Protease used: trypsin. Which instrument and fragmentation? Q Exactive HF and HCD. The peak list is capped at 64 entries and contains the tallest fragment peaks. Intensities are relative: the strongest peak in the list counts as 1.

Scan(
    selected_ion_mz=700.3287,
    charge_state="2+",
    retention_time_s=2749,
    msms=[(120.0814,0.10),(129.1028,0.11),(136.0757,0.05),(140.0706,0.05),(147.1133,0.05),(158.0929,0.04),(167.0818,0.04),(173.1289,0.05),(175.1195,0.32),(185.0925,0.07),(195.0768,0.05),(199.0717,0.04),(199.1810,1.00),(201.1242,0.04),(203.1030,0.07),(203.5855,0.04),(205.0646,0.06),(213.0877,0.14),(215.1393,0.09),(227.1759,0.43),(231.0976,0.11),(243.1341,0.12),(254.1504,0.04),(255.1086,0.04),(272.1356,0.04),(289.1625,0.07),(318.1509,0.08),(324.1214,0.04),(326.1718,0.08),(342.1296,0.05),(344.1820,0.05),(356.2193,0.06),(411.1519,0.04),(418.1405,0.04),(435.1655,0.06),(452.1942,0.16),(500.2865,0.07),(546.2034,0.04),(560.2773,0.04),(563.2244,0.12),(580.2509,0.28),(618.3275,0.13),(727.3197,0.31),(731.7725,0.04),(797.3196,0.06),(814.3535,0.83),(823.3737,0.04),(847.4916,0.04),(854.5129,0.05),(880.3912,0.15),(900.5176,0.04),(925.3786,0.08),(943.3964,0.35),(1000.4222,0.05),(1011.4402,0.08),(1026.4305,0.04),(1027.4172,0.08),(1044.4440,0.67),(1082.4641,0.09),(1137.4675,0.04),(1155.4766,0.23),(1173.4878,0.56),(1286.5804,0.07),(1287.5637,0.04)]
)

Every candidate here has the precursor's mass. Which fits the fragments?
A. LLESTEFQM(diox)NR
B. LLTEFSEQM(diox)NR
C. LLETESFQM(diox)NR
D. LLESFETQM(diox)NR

Pick C, LLETESFQM(diox)NR. Counting the matched b and y ions gives 10 for A, 8 for B, 12 for C and 9 for D.

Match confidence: fairly confident, 90%
Matched peaks: y1 at 175.12 | y2 at 289.16 | y3 at 452.19 | y4 at 580.25 | y5 at 727.32 | y6 at 814.35 | y7 at 943.40 | y8 at 1044.44 | y9 at 1173.49 | y10 at 1286.58 | b2 at 227.18 | b3 at 356.22 | y1-NH3 at 158.09 | y2-NH3 at 272.14 | y3-NH3 at 435.17 | y4-NH3 at 563.22 | y6-NH3 at 797.32 | y7-H2O at 925.38 | y8-H2O at 1026.43 | y8-NH3 at 1027.42 | y9-H2O at 1155.48 | a2 at 199.18 | internal ET-CO at 203.10 | internal ET-H2O at 213.09 | internal LE-CO at 215.14 | internal ET at 231.10 | internal LE at 243.13 | internal LET-H2O at 326.17 | internal LET at 344.18 | imm(F) at 120.08